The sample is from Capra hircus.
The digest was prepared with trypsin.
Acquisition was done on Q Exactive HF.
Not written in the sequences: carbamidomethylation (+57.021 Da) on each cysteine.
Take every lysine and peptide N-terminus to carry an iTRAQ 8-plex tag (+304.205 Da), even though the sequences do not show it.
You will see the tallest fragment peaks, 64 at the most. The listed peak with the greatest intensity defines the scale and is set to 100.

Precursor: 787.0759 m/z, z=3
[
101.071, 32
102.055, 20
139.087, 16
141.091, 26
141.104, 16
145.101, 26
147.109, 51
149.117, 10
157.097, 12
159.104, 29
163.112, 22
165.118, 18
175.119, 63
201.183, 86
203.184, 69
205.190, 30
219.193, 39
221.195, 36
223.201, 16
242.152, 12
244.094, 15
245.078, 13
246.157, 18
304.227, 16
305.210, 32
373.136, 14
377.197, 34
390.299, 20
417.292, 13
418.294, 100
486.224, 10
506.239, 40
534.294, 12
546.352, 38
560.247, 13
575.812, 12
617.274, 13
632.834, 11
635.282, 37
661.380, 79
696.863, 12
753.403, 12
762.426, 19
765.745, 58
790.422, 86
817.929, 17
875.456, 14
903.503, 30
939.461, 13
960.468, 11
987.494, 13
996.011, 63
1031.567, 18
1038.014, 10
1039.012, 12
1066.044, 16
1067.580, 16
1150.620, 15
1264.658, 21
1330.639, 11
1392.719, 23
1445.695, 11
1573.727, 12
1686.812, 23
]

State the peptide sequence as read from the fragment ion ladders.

For the precursor at m/z 787.0759 in charge state 3+, the neutral mass is 2358.206 Da.

y ladder from the C-terminus, baseline water + proton = 19.018:
y1 175.119: +156.101 = R
y2 246.157: +71.038 = A
y3 377.197: +131.040 = M
y4 506.239: +129.042 = E
y5 635.282: +129.043 = E
y6 1067.580: +432.298 = K(+304.21)
Step from the last y ion to MH+: 1291.63 = unidentified residues

b ladder from the N-terminus, baseline proton = 1.007:
b1 418.294: +417.287 = L/I with the terminal +304.21
b2 546.352: +128.058 = Q
b3 661.380: +115.028 = D
b4 790.422: +129.042 = E
b5 903.503: +113.081 = L/I
b6 1031.567: +128.064 = Q

b 1031.567 plus y 1067.580 differs from the neutral mass plus two protons by 261.07 = a gap consistent with C(+57.02) + T, or M(+15.99) + N

So far the sequence reads LQDELQ<gap 261.07>KEEMAR, with masses in place of the unread parts. Read L as L or I.

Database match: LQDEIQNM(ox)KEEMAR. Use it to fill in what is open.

The gap of 261.07 is NM(ox), calculated 261.078.
Calculated mass 2358.213 Da; observed 2358.206 Da.

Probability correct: 99%
Annotation: y1 175.12; y2 246.16; y3 377.20; y4 506.24; y5 635.28; y6 1067.58; y6^2 534.29; b1 418.29; b2 546.35; b3 661.38; b4 790.42; b5 903.50; b6 1031.57; y5-18 617.27; y7-64 1150.62; y8-64 1264.66; y9-64 1392.72; a1 390.30; a4 762.43; prec-64^3 765.75; internal-QDE 373.14; Q immonium 101.07; E immonium 102.06; tag ion 305.21